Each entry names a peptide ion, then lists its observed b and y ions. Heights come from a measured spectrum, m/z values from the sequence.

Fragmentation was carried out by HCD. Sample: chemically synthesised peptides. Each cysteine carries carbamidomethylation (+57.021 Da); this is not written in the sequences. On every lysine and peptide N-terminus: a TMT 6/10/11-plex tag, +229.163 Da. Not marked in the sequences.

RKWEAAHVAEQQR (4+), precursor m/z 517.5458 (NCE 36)
175.119 10 y1
303.178 3 y2
316.162 1 y5++
353.555 2 b4+++
365.696 3 y6++
377.234 4 b5+++
400.913 10 b6+++
431.236 17 y3
434.225 4 y7++
446.600 73 b7+++
479.622 12 b8+++
503.301 9 b9+++
529.829 11 b4++
546.316 5 b10+++
560.279 33 y4
565.348 18 b5++
589.002 2 b11+++
600.866 67 b6++
631.316 100 y5
669.396 72 b7++
718.930 3 b8++
730.384 29 y6
754.449 1 b9++
867.443 2 y7
938.480 1 y8
1200.725 3 b6

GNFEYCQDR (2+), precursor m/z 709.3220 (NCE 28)
175.119 100 y1
287.192 9 b1
290.146 4 y2
401.235 11 b2
418.204 3 y3
548.303 6 b3
677.346 37 b4
741.298 24 y5
840.409 16 b5
870.341 3 y6
1000.440 6 b6
1131.452 3 y8
1243.525 23 b8

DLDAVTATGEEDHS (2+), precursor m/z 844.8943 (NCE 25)
243.109 24 y2
345.197 7 b1
358.136 15 y3
458.281 4 b2
487.178 9 y4
573.308 27 b3
616.221 3 y5
644.345 5 b4
673.242 10 y6
743.414 18 b5
774.290 9 y7
792.373 74 b13++
844.461 100 b6
915.498 11 b7
946.375 9 y9
1016.546 9 b8
1045.443 2 y10
1073.568 2 b9
1116.480 11 y11
1202.610 5 b10
1231.507 2 y12
1331.653 5 b11
1344.591 2 y13
1446.680 12 b12

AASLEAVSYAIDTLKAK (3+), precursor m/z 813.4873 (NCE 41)
301.207 44 b1
372.244 31 b2
376.276 45 y1
402.789 4 y3++
447.313 34 y2
459.276 52 b3
509.855 22 y5++
567.368 2 y6++
572.361 44 b4
623.910 4 y7++
659.429 5 y8++
701.403 100 b5
740.961 2 y9++
772.440 84 b6
784.477 3 y10++
804.571 16 y3
834.011 1 y11++
869.529 1 y12++
871.509 30 b7
917.655 6 y4
958.541 21 b8
996.575 1 b15++
1018.703 13 y5
1121.604 6 b9
1133.729 12 y6
1192.641 7 b10
1246.813 5 y7
1305.725 2 b11
1317.851 5 y8
1420.752 3 b12
1480.914 3 y9
1567.946 3 y10